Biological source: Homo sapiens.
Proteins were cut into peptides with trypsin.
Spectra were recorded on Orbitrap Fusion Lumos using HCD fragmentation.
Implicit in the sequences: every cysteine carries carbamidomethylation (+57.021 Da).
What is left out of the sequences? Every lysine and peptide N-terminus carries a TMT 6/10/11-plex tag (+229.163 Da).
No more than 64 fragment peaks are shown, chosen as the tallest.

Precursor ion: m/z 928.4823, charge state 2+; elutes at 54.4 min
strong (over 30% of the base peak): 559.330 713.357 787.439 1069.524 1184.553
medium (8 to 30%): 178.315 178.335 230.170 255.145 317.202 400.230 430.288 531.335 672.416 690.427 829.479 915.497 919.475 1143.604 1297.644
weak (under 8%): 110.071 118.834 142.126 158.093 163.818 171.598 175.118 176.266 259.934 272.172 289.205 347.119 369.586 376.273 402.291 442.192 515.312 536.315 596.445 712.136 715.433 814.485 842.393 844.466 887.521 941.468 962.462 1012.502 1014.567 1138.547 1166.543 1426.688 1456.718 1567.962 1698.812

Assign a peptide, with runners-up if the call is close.
SLELN(+0.98)GAVEPSEGAPR
Probability correct: 99%
Also possible: none

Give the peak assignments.
- 175.118: y(1)
- 272.172: y(2)
- 400.230: y(4)
- 713.357: y(7)
- 842.393: y(8)
- 941.468: y(9)
- 1012.502: y(10)
- 1069.524: y(11)
- 1184.553: y(12)
- 1297.644: y(13)
- 1426.688: y(14)
- 317.202: b(1)
- 430.288: b(2)
- 559.330: b(3)
- 672.416: b(4)
- 787.439: b(5)
- 844.466: b(6)
- 915.497: b(7)
- 1014.567: b(8)
- 1143.604: b(9)
- 1456.718: b(12)
- 158.093: y(1)-NH3
- 255.145: y(2)-NH3
- 1166.543: y(12)-H2O
- 289.205: a(1)
- 402.291: a(2)
- 531.335: a(3)
- 919.475: prec-H2O^2
- 442.192: PSEGA internal
- 230.170: whole tag

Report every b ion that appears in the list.
b1, b2, b3, b4, b5, b6, b7, b8, b9 and b12.

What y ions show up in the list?
y1, y2, y4, y7, y8, y9, y10, y11, y12, y13 and y14.